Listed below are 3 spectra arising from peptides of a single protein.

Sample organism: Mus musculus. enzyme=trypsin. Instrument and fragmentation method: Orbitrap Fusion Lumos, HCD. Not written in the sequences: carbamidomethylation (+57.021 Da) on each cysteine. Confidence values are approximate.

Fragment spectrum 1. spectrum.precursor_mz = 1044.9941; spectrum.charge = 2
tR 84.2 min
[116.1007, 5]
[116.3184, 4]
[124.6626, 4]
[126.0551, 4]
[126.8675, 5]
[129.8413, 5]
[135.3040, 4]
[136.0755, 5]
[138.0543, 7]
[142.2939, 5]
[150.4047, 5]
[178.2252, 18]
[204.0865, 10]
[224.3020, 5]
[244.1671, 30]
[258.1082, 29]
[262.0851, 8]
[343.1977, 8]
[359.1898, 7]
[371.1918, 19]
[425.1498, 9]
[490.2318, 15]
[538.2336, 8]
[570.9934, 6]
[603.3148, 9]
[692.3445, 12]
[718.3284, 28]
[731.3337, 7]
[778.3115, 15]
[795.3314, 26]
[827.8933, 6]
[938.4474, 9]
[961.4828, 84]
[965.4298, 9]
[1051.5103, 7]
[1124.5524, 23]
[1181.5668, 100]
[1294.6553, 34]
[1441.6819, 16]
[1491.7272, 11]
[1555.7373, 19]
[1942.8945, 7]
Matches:
1. ADAIYNM[Oxidation]IGYPNFIMDPK (0.99)
Assigned peaks: imm. Y (136.0755), y(2) (244.1671), b(3) (258.1082), internal NM[Oxidation] (262.0851), a(4) (343.1977), y(3) (359.1898), b(4) (371.1918), internal YNM[Oxidation] (425.1498), y(4) (490.2318), internal IYNM[Oxidation] (538.2336), y(5) (603.3148), b(7)-CH4SO (731.3337), b(7)-NH3 (778.3115), b(7) (795.3314), y(8) (961.4828), b(9) (965.4298), y(9) (1124.5524), y(10) (1181.5668), y(11) (1294.6553), y(12) (1441.6819), y(13)-CH4SO (1491.7272), y(13) (1555.7373), b(17) (1942.8945)

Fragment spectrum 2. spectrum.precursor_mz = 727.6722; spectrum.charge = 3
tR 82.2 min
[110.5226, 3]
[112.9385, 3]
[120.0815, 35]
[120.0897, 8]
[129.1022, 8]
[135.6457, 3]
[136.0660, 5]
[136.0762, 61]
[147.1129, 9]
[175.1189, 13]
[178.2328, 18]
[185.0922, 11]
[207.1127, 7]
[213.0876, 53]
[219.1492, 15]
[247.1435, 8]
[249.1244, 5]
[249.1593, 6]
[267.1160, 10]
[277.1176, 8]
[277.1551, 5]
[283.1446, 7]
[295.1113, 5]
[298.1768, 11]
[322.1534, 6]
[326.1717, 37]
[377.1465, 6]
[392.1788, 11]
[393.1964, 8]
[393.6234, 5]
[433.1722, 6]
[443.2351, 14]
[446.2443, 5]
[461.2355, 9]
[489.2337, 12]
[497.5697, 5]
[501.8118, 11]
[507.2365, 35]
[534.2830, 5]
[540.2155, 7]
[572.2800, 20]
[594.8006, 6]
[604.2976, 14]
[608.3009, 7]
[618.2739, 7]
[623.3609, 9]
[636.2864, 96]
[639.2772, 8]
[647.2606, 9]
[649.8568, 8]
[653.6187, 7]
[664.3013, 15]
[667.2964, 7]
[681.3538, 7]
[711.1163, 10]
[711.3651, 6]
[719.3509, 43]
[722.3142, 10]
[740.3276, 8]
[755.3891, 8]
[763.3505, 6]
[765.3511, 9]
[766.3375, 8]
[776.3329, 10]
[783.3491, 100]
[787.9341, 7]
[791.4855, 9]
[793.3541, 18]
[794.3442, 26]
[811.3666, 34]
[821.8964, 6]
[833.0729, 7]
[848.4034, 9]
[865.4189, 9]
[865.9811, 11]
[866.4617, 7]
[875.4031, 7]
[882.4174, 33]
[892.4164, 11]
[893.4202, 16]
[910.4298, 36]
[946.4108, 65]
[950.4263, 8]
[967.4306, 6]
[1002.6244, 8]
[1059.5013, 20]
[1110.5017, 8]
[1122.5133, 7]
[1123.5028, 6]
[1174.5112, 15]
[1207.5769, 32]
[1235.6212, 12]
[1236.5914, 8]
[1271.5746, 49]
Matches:
1. VFNDYTAVPDLYFENAM[Oxidation]R (0.99)
Assigned peaks: imm. F (120.0815), imm. Y (136.0762), y(1) (175.1189), internal PD-CO (185.0922), internal PD (213.0876), a(2) (219.1492), b(2) (247.1435), internal FE-CO (249.1244), internal LY-CO (249.1593), internal FE (277.1176), internal LY (277.1551), y(2) (322.1534), internal PDL (326.1717), internal FND (377.1465), y(6)^2+ (392.1788), y(3) (393.1964), y(4)-CH4SO (443.2351), internal PDLY (489.2337), y(4) (507.2365), y(5)-CH4SO (572.2800), y(5)-H2O (618.2739), y(5) (636.2864), b(5) (639.2772), y(6)-CH4SO (719.3509), b(6)-H2O (722.3142), b(6) (740.3276), y(13)-NH3^2+ (763.3505), internal PDLYFE (765.3511), y(6) (783.3491), b(7)-H2O (793.3541), b(7)-NH3 (794.3442), b(7) (811.3666), y(7)-CH4SO (882.4174), b(8)-H2O (892.4164), b(8)-NH3 (893.4202), b(8) (910.4298), y(7) (946.4108), y(8) (1059.5013), b(10) (1122.5133), y(9) (1174.5112), y(10)-CH4SO (1207.5769), y(10) (1271.5746)

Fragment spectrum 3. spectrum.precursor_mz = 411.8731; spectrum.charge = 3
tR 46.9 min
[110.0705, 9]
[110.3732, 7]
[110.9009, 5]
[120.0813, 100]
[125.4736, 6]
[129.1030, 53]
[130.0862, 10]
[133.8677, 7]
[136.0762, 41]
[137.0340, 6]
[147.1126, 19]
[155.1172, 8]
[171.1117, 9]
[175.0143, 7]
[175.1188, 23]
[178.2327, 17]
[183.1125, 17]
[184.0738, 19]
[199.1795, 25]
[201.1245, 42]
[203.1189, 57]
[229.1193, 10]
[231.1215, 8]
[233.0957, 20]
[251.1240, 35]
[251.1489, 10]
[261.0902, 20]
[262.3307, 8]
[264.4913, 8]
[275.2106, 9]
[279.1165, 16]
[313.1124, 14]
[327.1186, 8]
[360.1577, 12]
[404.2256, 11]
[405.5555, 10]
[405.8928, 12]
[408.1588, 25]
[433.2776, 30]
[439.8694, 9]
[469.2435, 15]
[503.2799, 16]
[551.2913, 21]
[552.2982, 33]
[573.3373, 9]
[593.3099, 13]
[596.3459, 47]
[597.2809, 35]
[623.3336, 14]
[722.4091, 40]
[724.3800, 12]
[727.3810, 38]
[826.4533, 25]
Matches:
1. FMEVMYGTKK (0.99)
Assigned peaks: imm. F (120.0813), y(1)-H2O (129.1030), y(1)-NH3 (130.0862), imm. Y (136.0762), y(1) (147.1126), a(2) (251.1240), y(2) (275.2106), b(2) (279.1165), internal MEV (360.1577), b(3) (408.1588), y(4) (433.2776), y(8)-H2O^2+ (469.2435), y(5) (596.3459), y(6) (727.3810), y(7) (826.4533)

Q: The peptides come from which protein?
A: Endothelin-converting enzyme 1 (Ece1, Q4PZA2).

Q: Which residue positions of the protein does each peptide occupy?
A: FMEVMYGTKK (416-425), ADAIYNMIGYPNFIMDPK (496-513), VFNDYTAVPDLYFENAMR (518-535).

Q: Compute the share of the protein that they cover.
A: The peptides include 46 of the 769 residues of the protein (6%).